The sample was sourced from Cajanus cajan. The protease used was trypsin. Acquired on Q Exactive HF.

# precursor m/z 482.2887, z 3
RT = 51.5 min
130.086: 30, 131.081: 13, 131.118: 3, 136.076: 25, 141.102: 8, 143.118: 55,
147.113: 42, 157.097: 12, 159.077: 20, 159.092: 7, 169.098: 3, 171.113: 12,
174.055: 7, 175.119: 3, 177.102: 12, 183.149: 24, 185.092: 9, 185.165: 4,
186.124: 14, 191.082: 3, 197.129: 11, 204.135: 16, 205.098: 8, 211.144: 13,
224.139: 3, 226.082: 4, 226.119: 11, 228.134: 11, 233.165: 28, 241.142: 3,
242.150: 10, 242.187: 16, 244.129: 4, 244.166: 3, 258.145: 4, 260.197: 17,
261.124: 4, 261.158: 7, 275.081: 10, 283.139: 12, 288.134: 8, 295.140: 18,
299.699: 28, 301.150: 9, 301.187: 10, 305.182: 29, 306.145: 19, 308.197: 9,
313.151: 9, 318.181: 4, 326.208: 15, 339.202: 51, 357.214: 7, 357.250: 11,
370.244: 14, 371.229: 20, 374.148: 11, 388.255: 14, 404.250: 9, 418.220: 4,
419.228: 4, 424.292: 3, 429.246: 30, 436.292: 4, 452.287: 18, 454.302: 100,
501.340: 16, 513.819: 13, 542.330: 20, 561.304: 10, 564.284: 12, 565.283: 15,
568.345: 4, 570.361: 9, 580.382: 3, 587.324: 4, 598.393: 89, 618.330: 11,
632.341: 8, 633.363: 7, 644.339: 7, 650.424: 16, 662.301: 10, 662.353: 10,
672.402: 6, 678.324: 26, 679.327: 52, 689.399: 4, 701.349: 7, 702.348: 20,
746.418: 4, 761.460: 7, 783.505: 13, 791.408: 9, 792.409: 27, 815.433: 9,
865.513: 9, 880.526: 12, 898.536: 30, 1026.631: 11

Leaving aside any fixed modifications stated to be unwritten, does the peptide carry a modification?
No, none to report.

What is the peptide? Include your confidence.
TGFLKDGKPIQLK [99%]

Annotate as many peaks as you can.
y1 at 147.11, y2 at 260.20, y3 at 388.26, y4 at 501.34, y5 at 598.39, y5^2 at 299.70, y7 at 783.51, y8 at 898.54, y9 at 1026.63, y9^2 at 513.82, y10^2 at 570.36, y12^2 at 672.40, b2 at 159.08, b3 at 306.15, b4 at 419.23, b6 at 662.35, y1-NH3 at 130.09, y2-H2O at 242.19, y3-H2O at 370.24, y3-NH3 at 371.23, y8-H2O at 880.53, b3-H2O at 288.13, b6-H2O at 644.34, b7-NH3 at 702.35, a2 at 131.08, KDG internal at 301.15, GFL internal at 318.18, PIQ internal at 339.20, LKD internal at 357.21, KDGK internal at 429.25, PIQL internal at 452.29
Likely also present: GLINC(+57.02)VTGK, 2+, precursor 481.26. Ions: b2 at 171.11, y2 at 204.14, y3 at 305.18, y4 at 404.25, y5 at 564.28, y6 at 678.32, y7 at 791.41